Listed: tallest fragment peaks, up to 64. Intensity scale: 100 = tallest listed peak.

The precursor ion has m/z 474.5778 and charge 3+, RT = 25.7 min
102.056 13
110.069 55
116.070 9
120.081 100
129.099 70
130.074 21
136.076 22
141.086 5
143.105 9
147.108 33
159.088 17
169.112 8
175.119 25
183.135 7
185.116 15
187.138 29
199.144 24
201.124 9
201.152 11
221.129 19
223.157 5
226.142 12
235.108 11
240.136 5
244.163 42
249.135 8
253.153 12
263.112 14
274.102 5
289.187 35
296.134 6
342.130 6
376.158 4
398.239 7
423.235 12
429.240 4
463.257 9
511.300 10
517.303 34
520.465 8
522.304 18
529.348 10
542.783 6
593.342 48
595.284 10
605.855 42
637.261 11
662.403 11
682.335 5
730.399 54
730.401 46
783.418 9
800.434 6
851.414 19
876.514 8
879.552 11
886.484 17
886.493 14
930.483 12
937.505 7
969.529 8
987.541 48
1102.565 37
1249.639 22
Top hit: ATFDTGVHAVTFR [almost certain]
PTMs: none
Elemental formula: C64H96N18O19
Theoretical neutral mass: 1420.7099 Da
Precursor error: +1.2 ppm
Share of listed intensity explained: 37%
Backbone bonds with an ion: 9 of 12
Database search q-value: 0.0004
Observed mass: 1420.712 Da
Annotation:
* 175.119 = y1
* 423.235 = y3
* 522.304 = y4
* 593.342 = y5
* 730.399 = y6
* 886.493 = y8
* 987.541 = y9
* 1102.565 = y10
* 1249.639 = y11
* 969.529 = y9-H2O
* 542.783 = y10-H2O 2+
* 274.102 = DTG internal
* 110.069 = H immonium
* 120.081 = F immonium

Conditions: Cleavage enzyme: trypsin.